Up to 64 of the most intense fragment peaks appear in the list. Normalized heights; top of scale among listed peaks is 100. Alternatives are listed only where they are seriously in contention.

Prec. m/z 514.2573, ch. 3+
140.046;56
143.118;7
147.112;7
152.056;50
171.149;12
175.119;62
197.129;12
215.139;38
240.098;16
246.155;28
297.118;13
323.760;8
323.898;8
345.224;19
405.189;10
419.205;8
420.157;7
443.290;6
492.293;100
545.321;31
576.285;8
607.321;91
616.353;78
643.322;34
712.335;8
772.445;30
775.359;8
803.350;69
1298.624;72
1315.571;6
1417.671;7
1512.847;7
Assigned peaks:
- y1, 175.119
- a2, 215.139
- y2, 246.155
- y3, 345.224
- FRD internal, 419.205
- y4, 492.293
- y9(2+), 576.285
- y5, 607.321
- b5-18, 643.322
- b6-18, 803.350
- y10, 1298.624
First choice: EIFRDC[+57.0215]IDFVAR (confidence 99%)
Modifications: carbamidomethylation on C6 | Molecular formula: C68H105N19O20S | Theoretical neutral mass: 1539.7504 Da | Matched intensity: 58% | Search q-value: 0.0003 | From protein: WW domain-containing protein ZK1098.1 (prp-40, P34600) | Species: Caenorhabditis elegans | Precursor neutral mass: 1539.750 Da

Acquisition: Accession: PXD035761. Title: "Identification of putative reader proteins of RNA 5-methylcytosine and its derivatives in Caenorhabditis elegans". The sample is from Caenorhabditis elegans. The sample: material: whole worm lysate, RNA bait pulldown; time: gravid adult; medium: NGM plates with E. coli HB101. Enzymatic digestion was performed using trypsin. Instrument: Q Exactive. Where isotope peaks gave a fragment's charge, it was converted to its singly charged m/z.